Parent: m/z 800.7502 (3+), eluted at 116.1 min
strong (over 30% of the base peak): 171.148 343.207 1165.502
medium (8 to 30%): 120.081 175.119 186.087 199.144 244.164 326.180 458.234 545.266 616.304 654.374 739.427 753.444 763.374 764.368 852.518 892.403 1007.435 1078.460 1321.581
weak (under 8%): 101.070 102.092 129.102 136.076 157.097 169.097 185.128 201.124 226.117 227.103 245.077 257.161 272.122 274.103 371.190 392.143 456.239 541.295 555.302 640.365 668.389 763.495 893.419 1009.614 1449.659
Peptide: VVGDLALALVGAGVSADEFASDPAR
Chance of being right: 0.99
Not ruled out: none found
Formula: C105H170N28O36
Precursor mass error: -1.9 ppm
Precursor neutral mass: 2399.229 Da
Matched peaks: imm F 120.081, internal VG-CO 129.102, internal VG 157.097, internal PA 169.097, a(2) 171.148, y(1) 175.119, internal LA 185.128, internal GAG 186.087, b(2) 199.144, internal DE 245.077, internal VGD 272.122, internal SAD 274.103, y(3)-NH3 326.180, y(3) 343.207, b(4) 371.190, internal DEF 392.143, y(4) 458.234, y(5) 545.266, y(6) 616.304, b(7) 668.389, b(8) 739.427, y(7) 763.374, b(9) 852.518, y(8) 892.403, y(9) 1007.435, y(10) 1078.460, y(11) 1165.502, y(13) 1321.581, y(15) 1449.659

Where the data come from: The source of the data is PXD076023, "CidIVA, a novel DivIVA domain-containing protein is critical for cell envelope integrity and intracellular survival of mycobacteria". Recorded for this sample: organism: Mycobacterium smegmatis; material: cell lysate immunoprecipitate; treatment: anti-FLAG pull-down; time: 12 h growth. Digestion of the proteins employed trypsin. The mass spectrometer used was orbitrap, with HCD as the fragmentation method.